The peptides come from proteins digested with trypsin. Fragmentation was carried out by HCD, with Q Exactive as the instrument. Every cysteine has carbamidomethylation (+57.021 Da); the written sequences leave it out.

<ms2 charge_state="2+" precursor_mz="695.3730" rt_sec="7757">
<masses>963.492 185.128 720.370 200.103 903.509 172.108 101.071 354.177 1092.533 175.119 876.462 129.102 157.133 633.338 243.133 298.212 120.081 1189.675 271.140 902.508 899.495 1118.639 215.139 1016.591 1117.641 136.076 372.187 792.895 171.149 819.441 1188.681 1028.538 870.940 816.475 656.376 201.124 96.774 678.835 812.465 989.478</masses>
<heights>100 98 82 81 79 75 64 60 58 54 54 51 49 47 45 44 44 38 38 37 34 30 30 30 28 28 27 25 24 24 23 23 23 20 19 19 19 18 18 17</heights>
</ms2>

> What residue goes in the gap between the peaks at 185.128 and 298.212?
The two peaks differ by 113.084; this matches leucine or isoleucine (L/I), residue mass 113.084.

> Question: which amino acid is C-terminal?
It is arginine (R).

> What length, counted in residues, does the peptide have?
13 residues in total.

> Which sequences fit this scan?
ALLESGVSPM[Oxidation]TLR
Reliability: 99%

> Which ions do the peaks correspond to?
a2 157.133
y1 175.119
b2 185.128
b3 298.212
y5 633.338
y6-CH4SO 656.376
y6 720.370
y8-CH4SO 812.465
y7 819.441
y8 876.462
y9-CH4SO 899.495
y9 963.492
y10-CH4SO 1028.538
y10 1092.533

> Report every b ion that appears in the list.
b2 and b3.

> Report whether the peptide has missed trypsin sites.
No, none.

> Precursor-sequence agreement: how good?
The theoretical m/z is 695.3740, which gives an error of -1.4 ppm.

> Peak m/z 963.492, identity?
That peak, m/z 963.492, is y9: the last 9 residues (SGVSPMTLR), charge 1+.